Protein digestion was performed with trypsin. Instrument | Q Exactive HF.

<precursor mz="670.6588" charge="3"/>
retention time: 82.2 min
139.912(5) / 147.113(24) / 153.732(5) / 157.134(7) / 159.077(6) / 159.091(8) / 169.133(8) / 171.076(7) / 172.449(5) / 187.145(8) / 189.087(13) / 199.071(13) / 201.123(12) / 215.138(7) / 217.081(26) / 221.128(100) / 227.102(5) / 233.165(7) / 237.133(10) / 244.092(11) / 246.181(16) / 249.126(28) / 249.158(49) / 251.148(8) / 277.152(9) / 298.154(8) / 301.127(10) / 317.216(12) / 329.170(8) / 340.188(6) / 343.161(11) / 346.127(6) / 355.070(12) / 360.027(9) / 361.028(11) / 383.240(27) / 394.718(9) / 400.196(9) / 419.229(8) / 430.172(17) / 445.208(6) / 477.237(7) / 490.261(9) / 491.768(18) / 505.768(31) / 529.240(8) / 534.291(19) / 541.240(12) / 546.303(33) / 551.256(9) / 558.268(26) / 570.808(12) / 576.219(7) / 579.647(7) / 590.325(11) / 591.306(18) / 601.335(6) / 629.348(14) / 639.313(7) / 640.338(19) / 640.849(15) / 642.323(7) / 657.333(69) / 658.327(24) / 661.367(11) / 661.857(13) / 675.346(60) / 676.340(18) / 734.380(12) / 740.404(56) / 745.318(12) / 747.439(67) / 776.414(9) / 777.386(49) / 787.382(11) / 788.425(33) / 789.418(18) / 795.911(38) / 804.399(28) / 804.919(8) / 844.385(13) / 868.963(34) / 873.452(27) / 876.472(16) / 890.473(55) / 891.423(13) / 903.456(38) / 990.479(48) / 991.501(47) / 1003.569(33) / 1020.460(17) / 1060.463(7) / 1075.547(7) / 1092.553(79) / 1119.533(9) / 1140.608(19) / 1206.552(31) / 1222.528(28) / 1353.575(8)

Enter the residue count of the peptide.
Its length is 16 residues.

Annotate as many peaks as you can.
147.11 = y1 | 246.18 = y2 | 383.24 = y3 | 546.30 = y4 | 675.35 = y5 | 788.43 = y6 | 394.72 = y6²⁺ | 903.46 = y7 | 990.48 = y8 | 1119.53 = y9 | 1206.55 = y10 | 558.27 = b4 | 657.33 = b5 | 329.17 = b5²⁺ | 804.40 = b6 | 891.42 = b7 | 1020.46 = b8 | 1222.53 = b10 | 658.33 = y5-NH3 | 551.26 = y9-H2O²⁺ | 298.15 = b2-NH3 | 541.24 = b4-NH3 | 639.31 = b5-H2O | 787.38 = b6-NH3 | 343.16 = internal DQV | 400.20 = internal YHV | 430.17 = internal WDQ | 529.24 = internal WDQV | 159.09 = imm(W)

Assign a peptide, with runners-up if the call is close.
KWDQVFSESDIEYHVK
Match probability: 99%
Likely interfering peptide: TFTDEPYGIAVK/2 at m/z 670.84, with 317.22 = y3 | 747.44 = y7 | 991.50 = y9 | 1092.55 = y10